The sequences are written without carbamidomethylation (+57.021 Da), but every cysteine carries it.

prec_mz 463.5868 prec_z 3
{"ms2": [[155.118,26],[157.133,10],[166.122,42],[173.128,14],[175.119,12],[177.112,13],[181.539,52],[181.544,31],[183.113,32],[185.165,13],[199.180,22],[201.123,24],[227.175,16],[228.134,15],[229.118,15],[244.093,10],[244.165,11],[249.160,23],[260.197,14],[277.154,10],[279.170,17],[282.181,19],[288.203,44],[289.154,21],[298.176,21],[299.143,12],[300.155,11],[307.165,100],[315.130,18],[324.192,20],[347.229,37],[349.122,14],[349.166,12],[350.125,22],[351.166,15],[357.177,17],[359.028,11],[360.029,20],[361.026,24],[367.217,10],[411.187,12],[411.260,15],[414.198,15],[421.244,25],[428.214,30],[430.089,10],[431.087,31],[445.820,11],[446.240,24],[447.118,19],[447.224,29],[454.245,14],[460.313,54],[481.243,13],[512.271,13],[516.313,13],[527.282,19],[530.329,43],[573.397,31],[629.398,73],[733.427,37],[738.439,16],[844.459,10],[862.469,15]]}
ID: INEAVECLLSLK
Assignment confidence: 0.99
Modifications: only the fixed ones | Chemical formula: C60H105N15O20S | Theoretical neutral mass: 1387.7381 Da | Error: +0.3 ppm | Share of listed intensity explained: 24% | Bonds covered: 9 of 11 | Protein's organism: Homo sapiens | Measured neutral mass: 1387.739 Da
Explained peaks: 260.197 = y2, 347.229 = y3, 460.313 = y4, 573.397 = y5, 733.427 = y6, 367.217 = y6²⁺, 862.469 = y7, 228.134 = b2, 357.177 = b3, 428.214 = b4, 527.282 = b5, 844.459 = y7-H2O, 411.187 = b4-NH3, 300.155 = internal EAV, 315.130 = internal NEA, 414.198 = internal NEAV

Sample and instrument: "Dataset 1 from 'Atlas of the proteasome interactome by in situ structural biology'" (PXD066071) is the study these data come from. The biological material was derived from Homo sapiens. The sample: treatment: in situ SDA crosslinking with UV; fraction: SEC fraction 9. Proteolysis was carried out with trypsin. Acquisition instrument: Orbitrap Eclipse.